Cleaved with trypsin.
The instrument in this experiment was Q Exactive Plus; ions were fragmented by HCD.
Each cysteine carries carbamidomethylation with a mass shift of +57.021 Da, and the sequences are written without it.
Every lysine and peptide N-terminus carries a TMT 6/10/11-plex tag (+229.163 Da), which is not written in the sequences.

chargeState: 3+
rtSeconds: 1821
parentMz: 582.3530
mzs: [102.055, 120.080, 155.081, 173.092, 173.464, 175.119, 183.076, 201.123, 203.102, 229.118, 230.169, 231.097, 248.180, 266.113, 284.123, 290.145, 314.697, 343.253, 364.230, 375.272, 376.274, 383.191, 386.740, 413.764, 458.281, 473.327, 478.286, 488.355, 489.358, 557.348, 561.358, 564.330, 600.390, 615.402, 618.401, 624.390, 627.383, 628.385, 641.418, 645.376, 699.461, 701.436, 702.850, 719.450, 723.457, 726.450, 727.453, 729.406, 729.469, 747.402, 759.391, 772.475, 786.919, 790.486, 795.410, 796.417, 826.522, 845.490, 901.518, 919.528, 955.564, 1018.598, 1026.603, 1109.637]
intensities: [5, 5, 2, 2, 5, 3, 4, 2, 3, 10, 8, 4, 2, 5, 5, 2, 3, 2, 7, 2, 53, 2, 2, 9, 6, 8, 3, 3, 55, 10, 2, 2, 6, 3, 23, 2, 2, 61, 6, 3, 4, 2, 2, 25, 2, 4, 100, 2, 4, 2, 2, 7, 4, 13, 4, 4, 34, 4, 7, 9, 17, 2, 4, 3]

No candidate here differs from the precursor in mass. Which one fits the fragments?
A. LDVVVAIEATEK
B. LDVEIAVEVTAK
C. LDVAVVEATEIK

C, namely LDVAVVEATEIK. Matched b and y ions: 6 for A, 4 for B and 15 for C.

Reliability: firm
Fragment annotation:
b5	727.453
b4	628.385
y2	489.358
y1	376.274
b6	826.522
y4	719.450
y3	618.401
b7	955.564
y5	790.486
internal-VE	229.118
b3	557.348
y6	919.528
tag ion	230.169
y6-H2O	901.518
y5-H2O	772.475
b2	458.281
y3-H2O	600.390
E immonium	102.055
b8	1026.603
a5	699.461
internal-TE	231.097
b9-H2O	1109.637
internal-TE-CO	203.102
internal-AT	173.092
b1	343.253
y4-H2O	701.436
y5-H2O(2+)	386.740
internal-VE-CO	201.123
y7	1018.598
internal-AT-H2O	155.081